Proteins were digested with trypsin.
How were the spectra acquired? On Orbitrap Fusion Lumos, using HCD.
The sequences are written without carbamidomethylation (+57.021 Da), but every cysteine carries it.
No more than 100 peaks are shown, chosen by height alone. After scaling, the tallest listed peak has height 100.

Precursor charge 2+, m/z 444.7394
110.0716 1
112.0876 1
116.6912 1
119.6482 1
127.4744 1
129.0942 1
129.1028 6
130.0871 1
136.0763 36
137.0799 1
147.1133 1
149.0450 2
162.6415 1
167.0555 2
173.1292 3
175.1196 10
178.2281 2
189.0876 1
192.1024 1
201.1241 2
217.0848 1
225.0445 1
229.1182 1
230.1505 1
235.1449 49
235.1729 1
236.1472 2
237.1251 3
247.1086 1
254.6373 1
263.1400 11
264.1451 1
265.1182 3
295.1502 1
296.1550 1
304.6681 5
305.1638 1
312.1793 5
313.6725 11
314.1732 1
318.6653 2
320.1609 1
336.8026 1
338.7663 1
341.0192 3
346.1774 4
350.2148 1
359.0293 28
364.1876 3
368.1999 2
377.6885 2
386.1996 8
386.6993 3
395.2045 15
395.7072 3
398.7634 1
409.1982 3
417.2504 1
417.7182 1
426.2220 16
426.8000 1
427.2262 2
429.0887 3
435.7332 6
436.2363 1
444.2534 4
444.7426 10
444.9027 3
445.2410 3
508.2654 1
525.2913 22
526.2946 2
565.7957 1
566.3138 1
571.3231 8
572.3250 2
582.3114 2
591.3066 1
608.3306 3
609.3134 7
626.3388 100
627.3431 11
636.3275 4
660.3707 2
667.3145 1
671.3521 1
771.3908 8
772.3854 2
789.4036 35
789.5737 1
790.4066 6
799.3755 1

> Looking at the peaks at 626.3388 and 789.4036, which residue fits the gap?
It works out to 163.0648, which fits tyrosine (Y) (residue mass 163.0633).

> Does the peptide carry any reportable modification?
No modifications to list.

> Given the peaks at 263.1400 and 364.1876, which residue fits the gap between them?
For a gap of 101.0476, the match is threonine (T), with residue mass 101.0477.

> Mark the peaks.
- y1, 175.1196
- y2, 312.1793
- y3, 426.2220
- y4, 525.2913
- y5, 626.3388
- y5(2+), 313.6725
- y6, 789.4036
- y6(2+), 395.2045
- b2, 263.1400
- b3, 364.1876
- y2-NH3, 295.1502
- y3-NH3, 409.1982
- y4-NH3, 508.2654
- y4-NH3(2+), 254.6373
- y5-H2O, 608.3306
- y5-NH3, 609.3134
- y5-H2O(2+), 304.6681
- y6-H2O, 771.3908
- y6-H2O(2+), 386.1996
- b3-H2O, 346.1774
- a2, 235.1449
- prec-H2O(2+), 435.7332
- prec(2+), 444.7426
- internal-TV-CO, 173.1292
- internal-TV, 201.1241
- internal-YT-CO, 237.1251
- internal-YT-H2O, 247.1086
- internal-YT, 265.1182
- Imm-H, 110.0716
- Imm-R-NH3, 112.0876
- Imm-Y, 136.0763
- Imm-Y 13C, 137.0799
- a2 13C, 236.1472
- b2 13C, 264.1451
- y5(2+) 13C, 314.1732
- y6-H2O(2+) 13C, 386.6993
- y6(2+) 13C, 395.7072
- y3 13C, 427.2262
- prec-H2O(2+) 13C, 436.2363
- prec(2+) 13C, 445.2410
- y4 13C, 526.2946
- y5 13C, 627.3431
- y6 13C, 790.4066

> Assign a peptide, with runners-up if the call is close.
VYTVNHR
Reliability: firm, 99%

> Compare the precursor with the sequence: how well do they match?
The m/z calculates to 444.7380, so the error is +3.3 ppm.

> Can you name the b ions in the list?
b2 and b3.